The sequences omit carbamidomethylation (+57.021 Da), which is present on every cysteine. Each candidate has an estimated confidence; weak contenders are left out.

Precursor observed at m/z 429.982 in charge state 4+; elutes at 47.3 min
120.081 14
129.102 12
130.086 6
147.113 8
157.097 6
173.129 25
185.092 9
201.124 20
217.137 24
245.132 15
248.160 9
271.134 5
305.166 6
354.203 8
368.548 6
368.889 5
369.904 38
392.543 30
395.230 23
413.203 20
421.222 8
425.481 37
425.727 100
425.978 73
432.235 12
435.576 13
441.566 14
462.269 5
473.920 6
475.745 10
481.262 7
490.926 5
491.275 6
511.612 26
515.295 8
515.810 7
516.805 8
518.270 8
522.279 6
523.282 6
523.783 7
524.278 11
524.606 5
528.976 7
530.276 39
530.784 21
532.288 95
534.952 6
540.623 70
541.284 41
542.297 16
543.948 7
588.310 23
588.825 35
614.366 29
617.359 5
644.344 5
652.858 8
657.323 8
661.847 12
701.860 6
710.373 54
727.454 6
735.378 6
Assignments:
* 147.113 = y1 +K
* 248.160 = y2 +T
* 395.230 = y3 +F
* 542.297 = y4 +F
* 657.323 = y5 +D
* 475.745 = y7²⁺ +RH
* 532.288 = y8²⁺ +L
* 588.825 = y9²⁺ +I
* 652.858 = y10²⁺ +Q
* 435.576 = y10³⁺
* 710.373 = y11²⁺ +D
* 473.920 = y11³⁺
* 511.612 = y12³⁺ +I
* 540.623 = y13³⁺ +S
* 185.092 = b2 +PS
* 413.203 = b4 +ID
* 462.269 = b8²⁺
* 354.203 = b9³⁺ +H
* 588.310 = b10²⁺ +D
* 392.543 = b10³⁺
* 661.847 = b11²⁺ +F
* 441.566 = b11³⁺
* 735.378 = b12²⁺ +F
* 524.278 = b13³⁺ +T
* 129.102 = y1-H2O
* 130.086 = y1-NH3
* 523.282 = y8-H2O²⁺
* 644.344 = y10-NH3²⁺
* 701.860 = y11-NH3²⁺
* 157.097 = a2
* 425.481 = prec-H2O⁴⁺
* 425.727 = prec-NH3⁴⁺
* 173.129 = int. SI-CO
* 201.124 = int. SI
* 522.279 = int. LRHD
* 120.081 = immonium F
* 425.978 = prec-NH3⁴⁺ 13C
* 523.783 = y8-H2O²⁺ 13C
Leading candidate: PSIDQILRHDFFTK
Estimated confidence: very high, 99%
Other candidates: none
PTMs: none
Molecular formula: C79H121N21O22
Monoisotopic mass: 1715.8995 Da
Cleavages seen: 13 of 13

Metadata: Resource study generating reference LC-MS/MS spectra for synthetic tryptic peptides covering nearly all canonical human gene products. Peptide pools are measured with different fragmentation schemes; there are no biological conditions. Conditions of this sample: run type: standard. Fragmentation method: HCD. Sample: chemically synthesised peptides.